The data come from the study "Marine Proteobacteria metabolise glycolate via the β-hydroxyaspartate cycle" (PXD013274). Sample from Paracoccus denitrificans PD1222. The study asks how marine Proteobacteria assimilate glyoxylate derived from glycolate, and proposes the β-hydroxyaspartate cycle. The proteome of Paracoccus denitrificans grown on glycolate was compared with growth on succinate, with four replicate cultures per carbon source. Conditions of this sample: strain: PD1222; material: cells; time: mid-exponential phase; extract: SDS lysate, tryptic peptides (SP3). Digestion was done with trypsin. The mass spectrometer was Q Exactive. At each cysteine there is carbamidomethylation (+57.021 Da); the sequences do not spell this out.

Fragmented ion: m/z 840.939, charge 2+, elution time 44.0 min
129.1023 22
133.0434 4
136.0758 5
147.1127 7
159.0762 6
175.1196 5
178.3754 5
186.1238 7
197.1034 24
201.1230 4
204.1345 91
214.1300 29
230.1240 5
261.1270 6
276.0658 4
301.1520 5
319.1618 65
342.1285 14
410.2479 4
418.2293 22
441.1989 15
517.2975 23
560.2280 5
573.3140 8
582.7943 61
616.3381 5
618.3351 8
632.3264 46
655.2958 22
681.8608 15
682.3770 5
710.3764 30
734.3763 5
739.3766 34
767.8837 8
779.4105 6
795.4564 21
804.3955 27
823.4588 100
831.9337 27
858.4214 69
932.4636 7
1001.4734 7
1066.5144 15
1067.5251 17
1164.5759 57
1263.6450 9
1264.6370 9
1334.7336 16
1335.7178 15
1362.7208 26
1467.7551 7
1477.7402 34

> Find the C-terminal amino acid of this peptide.
Residue: lysine (K).

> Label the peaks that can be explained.
129.1023,y1-H2O
136.0758,imm. Y
147.1127,y1
186.1238,y2-H2O
197.1034,b2-NH3
204.1345,y2
214.1300,b2
301.1520,y3-H2O
319.1618,y3
342.1285,int(PED)
410.2479,b4
418.2293,y4
441.1989,int(PEDV)
517.2975,y5
573.3140,b5
582.7943,b10++
632.3264,y6
655.2958,int(PEDVVD)
681.8608,b12++
682.3770,a6
710.3764,b6
734.3763,y13++
739.3766,b13++
767.8837,b14++
823.4588,b7
831.9337,precursor-H2O++
858.4214,y8
1164.5759,b10
1263.6450,b11
1362.7208,b12
1467.7551,y13
1477.7402,b13

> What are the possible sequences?
GRPVYHLPEDVVDGK (near certain, 99%)